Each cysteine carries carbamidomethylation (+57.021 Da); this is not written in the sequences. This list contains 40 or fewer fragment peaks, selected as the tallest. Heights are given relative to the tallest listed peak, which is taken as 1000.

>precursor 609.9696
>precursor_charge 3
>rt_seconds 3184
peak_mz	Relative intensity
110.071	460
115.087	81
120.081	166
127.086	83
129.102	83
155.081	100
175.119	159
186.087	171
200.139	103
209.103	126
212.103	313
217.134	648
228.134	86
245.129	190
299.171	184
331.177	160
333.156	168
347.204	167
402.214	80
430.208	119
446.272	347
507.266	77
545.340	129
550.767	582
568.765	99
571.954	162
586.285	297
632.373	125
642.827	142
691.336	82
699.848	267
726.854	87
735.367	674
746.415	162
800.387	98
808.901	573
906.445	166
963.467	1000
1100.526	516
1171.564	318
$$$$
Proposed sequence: GGPFANIAHGCNSVVATR (prob. 99%)
Share of listed intensity explained: 95%; Neutral mass: 1826.887 Da; Cleavage: one end was not made by the enzyme; Order not shown by the fragments: A16-T17
Ions assigned:
m/z 175.119: y1
m/z 347.204: y3
m/z 446.272: y4
m/z 545.340: y5
m/z 632.373: y6
m/z 746.415: y7
m/z 906.445: y8
m/z 963.467: y9
m/z 1100.526: y10
m/z 550.767: y10++
m/z 1171.564: y11
m/z 586.285: y11++
m/z 642.827: y12++
m/z 699.848: y13++
m/z 735.367: y14++
m/z 808.901: y15++
m/z 571.954: y16+++
m/z 212.103: b3
m/z 430.208: b5
m/z 691.336: y13-NH3++
m/z 726.854: y14-NH3++
m/z 800.387: y15-NH3++
m/z 402.214: a5
m/z 127.086: internal GP-CO
m/z 155.081: internal GP
m/z 186.087: internal AN
m/z 200.139: internal NI-CO
m/z 209.103: internal AH
m/z 217.134: internal PF-CO
m/z 228.134: internal NI
m/z 245.129: internal PF
m/z 299.171: internal ANI
m/z 333.156: internal FAN
m/z 110.071: Imm-H
m/z 120.081: Imm-F

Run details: Digestion of the proteins employed trypsin. For these measurements the instrument was Orbitrap Exploris 480 and fragmentation was done by HCD.